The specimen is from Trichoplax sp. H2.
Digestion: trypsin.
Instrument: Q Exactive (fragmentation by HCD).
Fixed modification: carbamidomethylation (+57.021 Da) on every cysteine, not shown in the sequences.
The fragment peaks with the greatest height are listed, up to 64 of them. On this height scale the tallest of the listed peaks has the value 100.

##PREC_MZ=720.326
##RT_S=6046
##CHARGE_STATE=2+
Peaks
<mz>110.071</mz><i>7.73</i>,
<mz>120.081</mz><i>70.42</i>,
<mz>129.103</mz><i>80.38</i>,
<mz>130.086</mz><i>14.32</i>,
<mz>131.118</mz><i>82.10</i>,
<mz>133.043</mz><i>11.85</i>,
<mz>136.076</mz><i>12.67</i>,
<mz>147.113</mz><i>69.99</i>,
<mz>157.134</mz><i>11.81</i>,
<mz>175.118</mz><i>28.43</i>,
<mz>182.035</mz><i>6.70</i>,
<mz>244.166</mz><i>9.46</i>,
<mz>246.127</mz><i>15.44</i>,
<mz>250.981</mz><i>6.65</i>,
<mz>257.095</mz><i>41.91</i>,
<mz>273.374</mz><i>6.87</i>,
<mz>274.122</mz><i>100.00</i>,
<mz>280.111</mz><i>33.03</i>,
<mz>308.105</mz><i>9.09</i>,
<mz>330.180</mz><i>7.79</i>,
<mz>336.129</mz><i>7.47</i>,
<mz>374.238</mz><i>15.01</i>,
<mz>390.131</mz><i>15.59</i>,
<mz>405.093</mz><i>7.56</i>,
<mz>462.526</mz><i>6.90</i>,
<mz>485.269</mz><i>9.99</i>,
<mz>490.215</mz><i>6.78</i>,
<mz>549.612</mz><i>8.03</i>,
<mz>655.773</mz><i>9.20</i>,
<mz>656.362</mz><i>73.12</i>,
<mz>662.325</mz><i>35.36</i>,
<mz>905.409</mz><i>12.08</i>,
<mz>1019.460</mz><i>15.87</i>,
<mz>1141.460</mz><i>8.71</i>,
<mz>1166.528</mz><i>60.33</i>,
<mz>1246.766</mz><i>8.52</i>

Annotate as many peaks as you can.
| m/z | ion |
|---|---|
| 147.11 | y1 +K |
| 374.24 | y3 +NI |
| 662.33 | y5 +CQ |
| 905.41 | y7 +NE |
| 1019.46 | y8 +N |
| 1166.53 | y9 +F |
| 274.12 | b2 +IC |
| 129.10 | y1-H2O |
| 130.09 | y1-NH3 |
| 485.27 | y4-NH3 |
| 246.13 | a2 |
| 280.11 | internal CF-CO |
| 308.11 | internal CF |
| 120.08 | imm(F) |
| 133.04 | imm(C(cam)) |

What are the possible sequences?
1. ICFNNECQNIK	secure, 99%

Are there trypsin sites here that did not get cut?
No.

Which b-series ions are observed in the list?
b2.